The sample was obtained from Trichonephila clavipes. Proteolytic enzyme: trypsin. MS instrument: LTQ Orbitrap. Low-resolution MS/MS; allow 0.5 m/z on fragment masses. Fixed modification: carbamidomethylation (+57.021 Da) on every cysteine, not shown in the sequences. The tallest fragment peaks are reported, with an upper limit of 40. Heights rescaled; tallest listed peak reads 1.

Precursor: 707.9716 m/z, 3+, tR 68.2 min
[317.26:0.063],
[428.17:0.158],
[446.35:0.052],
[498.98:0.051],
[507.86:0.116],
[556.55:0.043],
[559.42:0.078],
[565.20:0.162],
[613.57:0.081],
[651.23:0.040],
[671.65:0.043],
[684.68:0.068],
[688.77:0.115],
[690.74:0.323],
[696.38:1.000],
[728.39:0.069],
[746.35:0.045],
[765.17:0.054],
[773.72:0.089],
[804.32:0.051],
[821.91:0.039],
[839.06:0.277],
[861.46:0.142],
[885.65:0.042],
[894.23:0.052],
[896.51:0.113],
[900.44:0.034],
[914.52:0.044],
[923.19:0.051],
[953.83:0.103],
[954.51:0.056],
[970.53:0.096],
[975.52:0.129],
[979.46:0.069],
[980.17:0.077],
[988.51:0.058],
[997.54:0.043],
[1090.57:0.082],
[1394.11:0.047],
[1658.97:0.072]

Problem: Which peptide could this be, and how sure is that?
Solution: QSDDGKDGNDDNGNMLEGLK, confident, 99%

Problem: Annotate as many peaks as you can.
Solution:
mz,ion
317.26,y3+
428.17,b4-H2O+
446.35,y4+
507.86,b10-H2O++
559.42,y5+
565.20,b11-H2O++
688.77,y13++
728.39,b7-H2O+
773.72,b15-H2O++ or b15-NH3++
804.32,y7+
839.06,y16++ or b16++
861.46,y8+
896.51,y17++
900.44,b9-NH3+
953.83,y18++
975.52,y9+
979.46,b19-H2O++
997.54,y19++
1090.57,y10+

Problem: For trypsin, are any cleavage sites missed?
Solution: 1 altogether: after K6.

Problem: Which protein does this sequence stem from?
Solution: Spider silk-constituting element SpiCE-NMi1 (SpiCE-NMi1, A0A8X6WI55), residues 645 to 664.

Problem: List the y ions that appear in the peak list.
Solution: y3, y4, y5, y7, y8, y9, y10, y13, y17, y18 and y19.

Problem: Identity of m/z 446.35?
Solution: What appears at m/z 446.35 is y4+, namely the last 4 residues (EGLK), charge 1+.